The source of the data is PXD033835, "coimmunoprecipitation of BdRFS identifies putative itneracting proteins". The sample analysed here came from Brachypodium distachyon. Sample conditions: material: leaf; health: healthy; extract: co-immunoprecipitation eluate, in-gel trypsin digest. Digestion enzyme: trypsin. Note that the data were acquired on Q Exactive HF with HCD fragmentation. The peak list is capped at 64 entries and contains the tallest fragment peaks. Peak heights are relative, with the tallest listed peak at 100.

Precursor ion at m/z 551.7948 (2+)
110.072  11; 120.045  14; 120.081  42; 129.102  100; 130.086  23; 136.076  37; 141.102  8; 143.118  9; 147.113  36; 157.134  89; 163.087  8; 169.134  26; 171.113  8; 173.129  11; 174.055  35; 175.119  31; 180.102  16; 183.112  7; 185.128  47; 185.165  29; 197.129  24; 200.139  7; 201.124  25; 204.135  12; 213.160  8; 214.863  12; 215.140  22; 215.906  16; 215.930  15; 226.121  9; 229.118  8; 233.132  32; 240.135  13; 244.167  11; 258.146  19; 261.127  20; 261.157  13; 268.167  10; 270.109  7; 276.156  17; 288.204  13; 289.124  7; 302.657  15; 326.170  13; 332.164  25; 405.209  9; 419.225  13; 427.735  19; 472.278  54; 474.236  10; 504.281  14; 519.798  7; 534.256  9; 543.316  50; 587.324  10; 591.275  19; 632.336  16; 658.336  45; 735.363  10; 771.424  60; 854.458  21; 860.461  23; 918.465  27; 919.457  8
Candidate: ALM(ox)LDAPVEK - firm, 99%
Monoisotopic mass: 1101.5740 Da | Mass error: +1.0 ppm | Explained intensity: 47% | Bond coverage: 7 of 9 | Species: Brachypodium distachyon
Assignments: {"147.113": "y_1", "276.156": "y_2", "472.278": "y_4", "543.316": "y_5", "658.336": "y_6", "771.424": "y_7", "918.465": "y_8", "185.128": "b_2", "332.164": "b_3", "129.102": "y_1-H2O", "130.086": "y_1-NH3", "258.146": "y_2-H2O", "854.458": "y_8-CH4SO", "268.167": "b_3-CH4SO", "157.134": "a_2", "519.798": "precursor-CH4SO^2", "326.170": "internal-PVE"}